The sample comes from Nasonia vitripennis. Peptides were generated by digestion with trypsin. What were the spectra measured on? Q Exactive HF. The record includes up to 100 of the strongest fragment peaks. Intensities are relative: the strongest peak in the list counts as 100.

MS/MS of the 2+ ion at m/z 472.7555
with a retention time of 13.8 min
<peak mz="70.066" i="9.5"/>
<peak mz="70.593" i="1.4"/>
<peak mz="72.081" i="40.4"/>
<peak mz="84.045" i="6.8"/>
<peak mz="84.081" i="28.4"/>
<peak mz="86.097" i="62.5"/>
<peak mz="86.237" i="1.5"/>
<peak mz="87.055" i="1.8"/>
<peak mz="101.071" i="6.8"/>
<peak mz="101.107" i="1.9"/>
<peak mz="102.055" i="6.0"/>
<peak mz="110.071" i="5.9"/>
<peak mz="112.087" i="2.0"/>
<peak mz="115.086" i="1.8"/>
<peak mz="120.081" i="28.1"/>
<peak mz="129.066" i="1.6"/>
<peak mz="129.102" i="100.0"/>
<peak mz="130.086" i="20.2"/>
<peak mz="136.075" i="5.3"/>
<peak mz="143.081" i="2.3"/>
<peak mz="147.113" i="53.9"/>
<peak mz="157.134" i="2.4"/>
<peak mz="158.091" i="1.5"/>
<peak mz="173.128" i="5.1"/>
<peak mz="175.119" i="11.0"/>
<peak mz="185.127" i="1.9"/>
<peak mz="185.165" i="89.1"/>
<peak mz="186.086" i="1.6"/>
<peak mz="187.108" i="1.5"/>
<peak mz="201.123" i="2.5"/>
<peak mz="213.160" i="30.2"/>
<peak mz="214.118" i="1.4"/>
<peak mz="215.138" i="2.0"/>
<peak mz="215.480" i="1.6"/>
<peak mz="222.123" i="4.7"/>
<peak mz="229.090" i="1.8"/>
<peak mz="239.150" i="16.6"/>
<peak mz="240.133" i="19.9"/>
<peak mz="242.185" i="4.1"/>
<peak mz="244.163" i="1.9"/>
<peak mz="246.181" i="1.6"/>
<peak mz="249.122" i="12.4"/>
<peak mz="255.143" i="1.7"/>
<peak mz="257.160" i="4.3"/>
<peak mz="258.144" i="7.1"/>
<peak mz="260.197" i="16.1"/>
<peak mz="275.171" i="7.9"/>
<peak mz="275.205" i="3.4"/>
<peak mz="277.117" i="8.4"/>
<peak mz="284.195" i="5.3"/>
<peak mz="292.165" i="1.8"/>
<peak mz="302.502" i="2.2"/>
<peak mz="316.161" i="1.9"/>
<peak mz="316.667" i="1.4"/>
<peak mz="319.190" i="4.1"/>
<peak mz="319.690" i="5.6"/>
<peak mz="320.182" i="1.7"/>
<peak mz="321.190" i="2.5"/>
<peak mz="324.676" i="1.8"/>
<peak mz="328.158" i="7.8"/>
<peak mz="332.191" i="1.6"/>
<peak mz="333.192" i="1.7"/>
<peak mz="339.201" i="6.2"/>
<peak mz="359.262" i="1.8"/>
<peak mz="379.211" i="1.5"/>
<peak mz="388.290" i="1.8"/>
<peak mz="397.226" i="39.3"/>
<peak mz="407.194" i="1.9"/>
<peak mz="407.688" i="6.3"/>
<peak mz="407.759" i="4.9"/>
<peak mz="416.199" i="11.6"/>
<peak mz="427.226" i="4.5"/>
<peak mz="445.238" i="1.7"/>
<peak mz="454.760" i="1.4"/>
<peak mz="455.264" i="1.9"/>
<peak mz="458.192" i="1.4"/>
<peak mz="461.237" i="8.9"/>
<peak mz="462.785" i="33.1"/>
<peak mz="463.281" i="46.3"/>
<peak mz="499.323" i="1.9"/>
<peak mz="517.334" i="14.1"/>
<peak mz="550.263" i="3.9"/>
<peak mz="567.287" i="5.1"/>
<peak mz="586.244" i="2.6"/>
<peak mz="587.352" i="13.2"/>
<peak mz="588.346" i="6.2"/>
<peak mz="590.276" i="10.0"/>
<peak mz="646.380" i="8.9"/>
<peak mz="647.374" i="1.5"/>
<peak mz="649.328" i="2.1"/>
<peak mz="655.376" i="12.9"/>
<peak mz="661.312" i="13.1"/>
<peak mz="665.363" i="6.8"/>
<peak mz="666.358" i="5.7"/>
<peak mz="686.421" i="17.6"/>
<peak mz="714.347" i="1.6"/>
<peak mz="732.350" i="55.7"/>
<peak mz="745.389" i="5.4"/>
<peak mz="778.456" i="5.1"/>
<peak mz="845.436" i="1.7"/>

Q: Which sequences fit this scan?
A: VIAAEGEQK - almost certain

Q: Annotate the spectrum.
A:
mz,ion
147.113,y1
275.171,y2
461.237,y4
590.276,y5
661.312,y6
732.350,y7
845.436,y8
213.160,b2
284.195,b3
129.102,y1-H2O
130.086,y1-NH3
257.160,y2-H2O
258.144,y2-NH3
714.347,y7-H2O
185.165,a2
72.081,immonium V
84.045,immonium E-H2O
84.081,immonium K-NH3
86.097,immonium L/I
101.071,immonium Q
101.107,immonium K
102.055,immonium E

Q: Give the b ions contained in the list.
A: b2 and b3.

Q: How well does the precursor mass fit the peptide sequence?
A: Compared with the calculated m/z (472.7560), the error amounts to -1.1 ppm.

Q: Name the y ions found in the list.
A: y1, y2, y4, y5, y6, y7 and y8.

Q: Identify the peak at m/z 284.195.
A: m/z 284.195 is identified as b3, representing the first 3 residues (VIA), charge 1+.